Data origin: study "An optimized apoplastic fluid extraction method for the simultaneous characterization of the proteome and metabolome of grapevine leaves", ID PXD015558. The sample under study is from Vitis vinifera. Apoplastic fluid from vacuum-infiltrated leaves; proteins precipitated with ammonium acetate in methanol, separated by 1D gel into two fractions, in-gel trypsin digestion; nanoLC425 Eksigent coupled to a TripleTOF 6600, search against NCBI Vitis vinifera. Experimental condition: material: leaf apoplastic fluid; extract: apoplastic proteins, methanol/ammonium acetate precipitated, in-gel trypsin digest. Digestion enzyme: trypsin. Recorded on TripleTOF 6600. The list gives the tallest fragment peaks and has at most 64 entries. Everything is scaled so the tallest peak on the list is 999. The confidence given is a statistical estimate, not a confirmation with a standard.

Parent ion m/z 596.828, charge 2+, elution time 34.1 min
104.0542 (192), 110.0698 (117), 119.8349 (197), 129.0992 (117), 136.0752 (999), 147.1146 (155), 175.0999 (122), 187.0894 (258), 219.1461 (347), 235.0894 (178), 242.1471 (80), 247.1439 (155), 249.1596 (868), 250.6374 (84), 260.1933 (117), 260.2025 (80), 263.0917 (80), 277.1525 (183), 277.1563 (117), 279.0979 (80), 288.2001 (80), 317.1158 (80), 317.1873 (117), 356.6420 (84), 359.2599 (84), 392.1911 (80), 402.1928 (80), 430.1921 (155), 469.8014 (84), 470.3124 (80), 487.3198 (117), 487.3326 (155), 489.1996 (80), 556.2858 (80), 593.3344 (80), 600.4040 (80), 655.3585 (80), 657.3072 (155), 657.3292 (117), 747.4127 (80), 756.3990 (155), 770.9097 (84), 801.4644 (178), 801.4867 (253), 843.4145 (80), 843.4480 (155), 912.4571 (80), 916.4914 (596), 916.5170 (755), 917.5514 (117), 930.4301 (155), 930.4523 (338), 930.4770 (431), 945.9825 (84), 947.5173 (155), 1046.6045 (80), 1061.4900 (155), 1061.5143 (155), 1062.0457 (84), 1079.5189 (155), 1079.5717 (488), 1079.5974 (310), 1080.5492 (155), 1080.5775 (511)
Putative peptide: IYDSNIQVLK
Probability correct: 90%
Calculated monoisotopic mass: 1191.6499 Da; Backbone bonds with an ion: 8 of 9
Peak identities:
imm. Y	136.0752
a2	249.1596
y8	916.5170
y9 M+1	1080.5775
y9	1079.5717
y7	801.4867
y1	147.1146
int(DSNI)	430.1921
y1-18	129.0992
y2	260.1933
b2	277.1563
y4	487.3198
y3	359.2599
b3	392.1911
y4-17	470.3124
y5	600.4040